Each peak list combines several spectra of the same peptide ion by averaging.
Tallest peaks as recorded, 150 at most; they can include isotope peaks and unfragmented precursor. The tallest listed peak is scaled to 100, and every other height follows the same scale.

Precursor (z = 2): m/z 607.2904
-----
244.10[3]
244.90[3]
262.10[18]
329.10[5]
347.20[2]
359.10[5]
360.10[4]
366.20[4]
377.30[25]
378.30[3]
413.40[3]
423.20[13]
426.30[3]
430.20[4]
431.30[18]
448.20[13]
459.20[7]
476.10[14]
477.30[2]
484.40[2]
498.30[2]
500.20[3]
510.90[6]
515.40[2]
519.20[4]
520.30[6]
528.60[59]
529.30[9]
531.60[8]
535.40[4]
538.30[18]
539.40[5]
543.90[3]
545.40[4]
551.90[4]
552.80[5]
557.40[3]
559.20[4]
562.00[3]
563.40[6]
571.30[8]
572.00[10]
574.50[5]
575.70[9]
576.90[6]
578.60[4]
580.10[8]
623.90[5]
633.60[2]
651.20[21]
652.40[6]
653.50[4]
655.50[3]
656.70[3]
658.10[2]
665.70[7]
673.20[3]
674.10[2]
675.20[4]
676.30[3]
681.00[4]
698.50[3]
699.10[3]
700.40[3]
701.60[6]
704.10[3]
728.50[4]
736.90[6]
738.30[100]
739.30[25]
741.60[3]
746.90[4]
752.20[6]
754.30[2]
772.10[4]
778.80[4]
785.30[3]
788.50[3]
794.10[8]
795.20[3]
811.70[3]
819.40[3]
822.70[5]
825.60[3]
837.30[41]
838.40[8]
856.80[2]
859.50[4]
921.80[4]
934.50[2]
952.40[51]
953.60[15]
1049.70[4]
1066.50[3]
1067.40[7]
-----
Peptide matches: {"FNDVSLDFEK": "firm, 99%"}
Modified residues: none
Chemical formula: C55H80N12O19
Matched intensity: 48%
Backbone bonds with an ion: 8 of 9
Protein's organism: Schizosaccharomyces pombe
Order not shown by the fragments: F8-E9
Peak labels: 244.10 is b2-H2O, 262.10 is b2, 359.10 is b3-H2O, 423.20 is y3, 448.20 is a4, 459.20 is b4-NH3, 476.10 is b4, 477.30 is b4 isotope, 538.30 is y4, 539.40 is y4 isotope, 651.20 is y5, 738.30 is y6, 739.30 is y6 isotope, 819.40 is y7-H2O, 837.30 is y7, 838.40 is y7 isotope, 934.50 is y8-H2O, 952.40 is y8, 953.60 is y8 isotope, 1066.50 is y9, 1067.40 is b9

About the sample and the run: Sample species: Schizosaccharomyces pombe. Fragmentation method: CID. The fragment scans are low resolution (about ±0.5 m/z).